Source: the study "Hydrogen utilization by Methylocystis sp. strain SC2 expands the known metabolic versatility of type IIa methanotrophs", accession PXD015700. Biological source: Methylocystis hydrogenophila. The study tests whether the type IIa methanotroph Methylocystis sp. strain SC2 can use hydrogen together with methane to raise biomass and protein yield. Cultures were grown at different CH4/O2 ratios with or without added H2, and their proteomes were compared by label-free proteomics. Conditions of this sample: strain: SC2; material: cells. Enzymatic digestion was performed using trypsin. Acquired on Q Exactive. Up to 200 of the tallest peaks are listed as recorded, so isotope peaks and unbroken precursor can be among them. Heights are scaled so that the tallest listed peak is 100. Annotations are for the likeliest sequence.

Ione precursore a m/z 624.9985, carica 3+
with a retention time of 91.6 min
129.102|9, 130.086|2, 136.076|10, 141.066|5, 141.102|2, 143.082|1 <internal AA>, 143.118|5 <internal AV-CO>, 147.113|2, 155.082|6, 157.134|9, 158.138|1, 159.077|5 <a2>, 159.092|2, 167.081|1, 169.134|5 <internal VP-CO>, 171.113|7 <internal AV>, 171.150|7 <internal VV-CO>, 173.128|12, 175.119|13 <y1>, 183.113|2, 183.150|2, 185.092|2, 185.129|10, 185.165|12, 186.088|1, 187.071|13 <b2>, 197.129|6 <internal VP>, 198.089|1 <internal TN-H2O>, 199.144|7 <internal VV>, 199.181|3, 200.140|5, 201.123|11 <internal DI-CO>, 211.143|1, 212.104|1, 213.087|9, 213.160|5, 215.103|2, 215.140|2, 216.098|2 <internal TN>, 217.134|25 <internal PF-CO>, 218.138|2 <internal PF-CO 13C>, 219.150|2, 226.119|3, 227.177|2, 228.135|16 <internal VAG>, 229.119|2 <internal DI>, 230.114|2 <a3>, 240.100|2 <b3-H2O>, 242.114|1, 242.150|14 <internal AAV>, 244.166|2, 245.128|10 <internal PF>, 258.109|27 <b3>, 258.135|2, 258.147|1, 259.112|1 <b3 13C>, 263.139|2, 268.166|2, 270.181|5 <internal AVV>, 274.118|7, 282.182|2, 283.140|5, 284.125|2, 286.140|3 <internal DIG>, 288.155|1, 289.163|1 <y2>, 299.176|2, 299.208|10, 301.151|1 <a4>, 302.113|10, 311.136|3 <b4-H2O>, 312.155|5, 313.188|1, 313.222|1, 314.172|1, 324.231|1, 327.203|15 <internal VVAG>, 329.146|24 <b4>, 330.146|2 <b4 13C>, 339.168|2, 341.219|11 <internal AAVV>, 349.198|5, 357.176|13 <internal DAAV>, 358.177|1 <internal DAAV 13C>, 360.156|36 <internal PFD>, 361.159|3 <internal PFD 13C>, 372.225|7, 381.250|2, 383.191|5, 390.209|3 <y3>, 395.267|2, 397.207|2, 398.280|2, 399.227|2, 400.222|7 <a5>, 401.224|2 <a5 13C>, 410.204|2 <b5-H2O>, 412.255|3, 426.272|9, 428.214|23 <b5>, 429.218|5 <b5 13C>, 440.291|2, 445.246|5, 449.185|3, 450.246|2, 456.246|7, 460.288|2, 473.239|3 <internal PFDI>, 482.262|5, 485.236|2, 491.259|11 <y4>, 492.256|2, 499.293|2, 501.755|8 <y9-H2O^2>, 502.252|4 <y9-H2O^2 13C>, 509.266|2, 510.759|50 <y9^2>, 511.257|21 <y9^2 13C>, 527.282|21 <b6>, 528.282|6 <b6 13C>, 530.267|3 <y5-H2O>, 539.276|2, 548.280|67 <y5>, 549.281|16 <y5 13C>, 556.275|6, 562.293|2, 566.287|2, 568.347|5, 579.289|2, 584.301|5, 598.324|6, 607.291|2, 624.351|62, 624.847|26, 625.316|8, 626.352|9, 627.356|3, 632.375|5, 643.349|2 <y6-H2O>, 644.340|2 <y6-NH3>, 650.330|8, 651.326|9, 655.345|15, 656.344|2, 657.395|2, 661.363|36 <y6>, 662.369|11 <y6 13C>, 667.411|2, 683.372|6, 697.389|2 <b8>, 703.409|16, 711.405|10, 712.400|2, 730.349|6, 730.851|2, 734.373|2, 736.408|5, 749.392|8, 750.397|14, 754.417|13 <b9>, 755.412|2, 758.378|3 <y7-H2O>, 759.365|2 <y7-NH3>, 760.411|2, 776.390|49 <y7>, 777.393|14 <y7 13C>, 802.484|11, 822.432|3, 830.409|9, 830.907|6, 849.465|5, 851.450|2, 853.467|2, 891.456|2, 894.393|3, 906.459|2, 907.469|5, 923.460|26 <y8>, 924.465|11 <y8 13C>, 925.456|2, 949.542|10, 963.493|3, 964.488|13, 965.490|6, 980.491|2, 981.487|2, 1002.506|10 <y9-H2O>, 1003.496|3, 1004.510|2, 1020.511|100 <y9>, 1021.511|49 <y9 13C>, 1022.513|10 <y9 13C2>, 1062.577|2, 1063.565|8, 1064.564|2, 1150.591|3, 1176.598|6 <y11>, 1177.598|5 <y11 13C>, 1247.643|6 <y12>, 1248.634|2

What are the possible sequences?
ADAAVVVAGVPFDIGTTNR
Reliability: very high, 99%

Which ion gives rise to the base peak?
For m/z 1020.511, the assignment is y9: the last 9 residues (PFDIGTTNR), charge 1+.

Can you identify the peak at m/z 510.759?
What appears at m/z 510.759 is y9^2, namely the last 9 residues (PFDIGTTNR), charge 2+.

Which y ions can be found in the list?
y1, y2, y3, y4, y5, y6, y7, y8, y9, y11 and y12.

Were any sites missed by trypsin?
Missed cleavages: none.